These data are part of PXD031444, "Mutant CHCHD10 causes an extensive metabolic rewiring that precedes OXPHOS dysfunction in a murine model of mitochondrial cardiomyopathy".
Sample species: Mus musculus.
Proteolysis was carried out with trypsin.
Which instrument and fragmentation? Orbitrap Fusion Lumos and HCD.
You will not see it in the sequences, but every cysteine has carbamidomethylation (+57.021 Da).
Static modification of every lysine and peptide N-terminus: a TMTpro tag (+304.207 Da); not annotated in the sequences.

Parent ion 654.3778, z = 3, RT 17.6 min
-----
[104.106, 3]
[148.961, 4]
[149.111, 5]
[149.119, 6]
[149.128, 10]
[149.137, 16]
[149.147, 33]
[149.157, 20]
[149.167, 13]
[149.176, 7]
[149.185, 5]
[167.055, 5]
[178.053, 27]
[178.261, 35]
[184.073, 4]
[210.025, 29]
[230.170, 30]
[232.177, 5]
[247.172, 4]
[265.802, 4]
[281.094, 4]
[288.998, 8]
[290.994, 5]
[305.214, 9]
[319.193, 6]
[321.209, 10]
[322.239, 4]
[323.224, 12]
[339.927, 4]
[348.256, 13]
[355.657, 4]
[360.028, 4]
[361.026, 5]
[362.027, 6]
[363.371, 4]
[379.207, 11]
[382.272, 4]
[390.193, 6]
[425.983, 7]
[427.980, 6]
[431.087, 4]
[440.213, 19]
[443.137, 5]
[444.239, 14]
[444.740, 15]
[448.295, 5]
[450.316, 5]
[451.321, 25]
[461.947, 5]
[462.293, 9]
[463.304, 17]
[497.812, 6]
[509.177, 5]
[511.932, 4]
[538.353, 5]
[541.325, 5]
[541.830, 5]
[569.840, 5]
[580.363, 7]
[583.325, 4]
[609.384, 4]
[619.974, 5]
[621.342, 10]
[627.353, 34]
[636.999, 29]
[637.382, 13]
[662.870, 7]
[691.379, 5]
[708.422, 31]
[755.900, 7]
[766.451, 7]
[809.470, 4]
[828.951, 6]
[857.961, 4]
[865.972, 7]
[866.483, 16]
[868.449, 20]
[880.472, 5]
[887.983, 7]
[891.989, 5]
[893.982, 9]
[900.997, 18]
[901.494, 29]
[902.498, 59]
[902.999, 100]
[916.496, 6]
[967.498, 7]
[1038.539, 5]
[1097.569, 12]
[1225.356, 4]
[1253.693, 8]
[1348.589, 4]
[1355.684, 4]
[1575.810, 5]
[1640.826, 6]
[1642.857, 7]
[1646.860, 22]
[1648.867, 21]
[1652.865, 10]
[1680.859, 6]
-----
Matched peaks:
451.321	y1 +K
580.363	y2 +E
637.382	y3 +G
319.193	y3^2
708.422	y4 +A
880.472	y6 +GD
967.498	y7 +S
1038.539	y8 +A
462.293	b3^2 +GKE
497.812	b4^2 +A
541.325	b5^2 +S
569.840	b6^2 +G
1253.693	b7 +D
627.353	b7^2
662.870	b8^2 +A
691.379	b9^2 +G
755.900	b10^2 +E
305.214	tag ion
541.830	b5^2 isotope
Candidate peptides:
1. GKEASGDAGEK (0.99)
Mods: only the fixed ones; Formula: C65[13C]21H144N16[15N]6O28; Mass error: +3.5 ppm; Matched intensity: 18%; Backbone bonds with an ion: 8 of 10; From protein: Nucleolar RNA helicase 2 (Ddx21, Q9JIK5); Observed mass: 1960.112 Da; Order not shown by the fragments: G1-E3